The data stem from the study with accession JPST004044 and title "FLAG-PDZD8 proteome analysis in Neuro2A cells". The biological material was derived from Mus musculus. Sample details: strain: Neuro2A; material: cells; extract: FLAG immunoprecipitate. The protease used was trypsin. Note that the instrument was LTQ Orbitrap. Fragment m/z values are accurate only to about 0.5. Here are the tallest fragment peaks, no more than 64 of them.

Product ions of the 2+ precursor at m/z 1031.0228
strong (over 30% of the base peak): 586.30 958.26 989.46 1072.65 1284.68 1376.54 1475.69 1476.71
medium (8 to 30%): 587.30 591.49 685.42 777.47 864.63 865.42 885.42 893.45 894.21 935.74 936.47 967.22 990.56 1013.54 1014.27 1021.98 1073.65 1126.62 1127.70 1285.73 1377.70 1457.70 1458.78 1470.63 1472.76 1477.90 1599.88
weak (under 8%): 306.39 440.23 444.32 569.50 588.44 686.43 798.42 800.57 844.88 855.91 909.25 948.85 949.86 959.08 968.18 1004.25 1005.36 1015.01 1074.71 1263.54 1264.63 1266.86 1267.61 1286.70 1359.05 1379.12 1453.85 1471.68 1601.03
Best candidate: (+57.02)-YLKEGEPDHHIVPNVEK
Probability correct: 60%
Other possibilities: something else (40%)
Assignments: 586.30 y5, 685.42 y6, 798.42 y7, 1072.65 y9, 1284.68 y11, 1470.63 y13, 1599.88 y14, 800.57 y14++, 864.63 y15++, 591.49 b4, 777.47 b6, 989.46 b8, 1126.62 b9, 1263.54 b10, 1376.54 b11, 1475.69 b12, 893.45 b15++, 958.26 b16++, 1267.61 y11-NH3, 1453.85 y13-NH3, 444.32 b3-H2O, 1457.70 b12-H2O, 1021.98 precursor-H2O++, 587.30 y5 M+1, 686.43 y6 M+1, 990.56 b8 M+1, 1073.65 y9 M+1, 1127.70 b9 M+1, 1285.73 y11 M+1, 1377.70 b11 M+1, 1458.78 b12-H2O M+1, 1471.68 y13 M+1, 1476.71 b12 M+1, 1601.03 y14 M+1